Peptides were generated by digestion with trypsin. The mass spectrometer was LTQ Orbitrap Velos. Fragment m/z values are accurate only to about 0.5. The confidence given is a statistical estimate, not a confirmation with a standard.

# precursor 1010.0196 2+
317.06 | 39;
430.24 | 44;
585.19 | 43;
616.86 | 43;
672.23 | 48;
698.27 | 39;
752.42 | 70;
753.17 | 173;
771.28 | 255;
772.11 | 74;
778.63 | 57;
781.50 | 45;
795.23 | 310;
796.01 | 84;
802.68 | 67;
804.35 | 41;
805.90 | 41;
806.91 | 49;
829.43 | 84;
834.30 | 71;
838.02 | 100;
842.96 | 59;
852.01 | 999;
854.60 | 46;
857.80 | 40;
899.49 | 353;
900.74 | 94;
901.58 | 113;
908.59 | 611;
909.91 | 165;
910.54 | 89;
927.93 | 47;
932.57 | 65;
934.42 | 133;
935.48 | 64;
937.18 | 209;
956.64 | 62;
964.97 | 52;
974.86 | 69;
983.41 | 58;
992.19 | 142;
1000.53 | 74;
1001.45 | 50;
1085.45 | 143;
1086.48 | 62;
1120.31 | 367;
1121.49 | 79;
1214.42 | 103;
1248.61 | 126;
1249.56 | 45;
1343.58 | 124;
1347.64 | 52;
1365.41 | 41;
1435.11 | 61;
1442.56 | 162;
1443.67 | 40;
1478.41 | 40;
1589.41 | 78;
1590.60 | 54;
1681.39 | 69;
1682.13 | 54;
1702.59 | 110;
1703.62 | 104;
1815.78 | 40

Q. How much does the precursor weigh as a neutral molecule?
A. 2018.025 Da, i.e. (m/z − 1.00728) × 2.

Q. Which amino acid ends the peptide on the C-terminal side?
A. It is lysine (K).

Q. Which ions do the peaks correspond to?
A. y3 +IGK = 317.06, y4 +L = 430.24, y8 = 934.42, y10 +GE = 1120.31, y11 +K = 1248.61, y12 +V = 1347.64, y16++ = 909.91, b5 = 585.19, b6 +S = 672.23, b7 +V = 771.28, b8 +K = 899.49, b10 +GE = 1085.45, b11 +E = 1214.42, b12 +E = 1343.58, b13 +V = 1442.56, b14++ +F = 795.23, b15 +L = 1702.59, b15++ = 852.01, b16 +I = 1815.78, b16++ = 908.59, b17++ +G = 937.18, b7-H2O = 753.17, b7 M+1 = 772.11, y8 M+1 = 935.48, b10 M+1 = 1086.48, y10 M+1 = 1121.49, y11 M+1 = 1249.56, b13 M+1 = 1443.67, b15 M+1 = 1703.62

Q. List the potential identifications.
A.
  SLHSC(+57.02)SVKGEEEVFLIGK [very strong]

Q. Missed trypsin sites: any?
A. 1, on the C-terminal side of K8.

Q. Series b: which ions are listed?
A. b5, b6, b7, b8, b10, b11, b12, b13, b14, b15, b16 and b17.

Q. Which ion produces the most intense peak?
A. Assignment for m/z 852.01: b15++, i.e. the first 15 residues (SLHSCSVKGEEEVFL), charge 2+.